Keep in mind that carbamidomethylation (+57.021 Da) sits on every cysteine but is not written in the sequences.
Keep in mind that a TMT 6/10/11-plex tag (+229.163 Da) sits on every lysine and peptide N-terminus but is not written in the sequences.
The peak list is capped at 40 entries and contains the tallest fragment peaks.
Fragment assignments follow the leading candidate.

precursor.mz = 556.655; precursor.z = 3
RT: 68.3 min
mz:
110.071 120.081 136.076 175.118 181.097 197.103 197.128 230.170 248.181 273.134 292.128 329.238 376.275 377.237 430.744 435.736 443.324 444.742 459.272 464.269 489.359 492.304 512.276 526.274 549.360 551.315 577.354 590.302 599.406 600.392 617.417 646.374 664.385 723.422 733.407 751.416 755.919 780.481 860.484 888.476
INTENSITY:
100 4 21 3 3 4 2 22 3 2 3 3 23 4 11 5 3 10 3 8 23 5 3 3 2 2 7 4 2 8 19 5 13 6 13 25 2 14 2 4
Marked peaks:
| m/z | ion |
|---|---|
| 110.071 | immonium H |
| 751.416 | b5 |
| 376.275 | y1 |
| 489.359 | y2 |
| 230.170 | tag ion |
| 136.076 | immonium Y |
| 617.417 | y3 |
| 780.481 | y4 |
| 664.385 | b4 |
| 733.407 | b5-H2O |
| 444.742 | b6++ |
| 464.269 | b2 |
| 600.392 | y3-NH3 |
| 577.354 | b3 |
| 723.422 | a5 |
| 435.736 | b6-H2O++ |
| 120.081 | immonium F |
| 888.476 | b6 |
| 590.302 | b8++ |
| 377.237 | b1 |
| 526.274 | b7++ |
| 292.128 | int(YQ) |
| 459.272 | y5++ |
| 549.360 | a3 |
| 860.484 | a6 |
| 599.406 | y3-H2O |
Best hit: FSISSHYQLK (secure)
Elemental formula: C72[13C]8H124N16[15N]2O20
Theoretical neutral mass: 1666.9448 Da
Explained intensity: 88%
Bonds covered: 9 of 9
Observed mass: 1666.943 Da
Order taken from the database: none

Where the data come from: Material from Bos taurus was analysed. Sample details: material: serum; time: 12-24 h after calving; mixed groups: retained placenta and physiologic puerperium samples plus pooled internal standard. The peptides result from digestion with trypsin. The mass spectrometer was Q Exactive.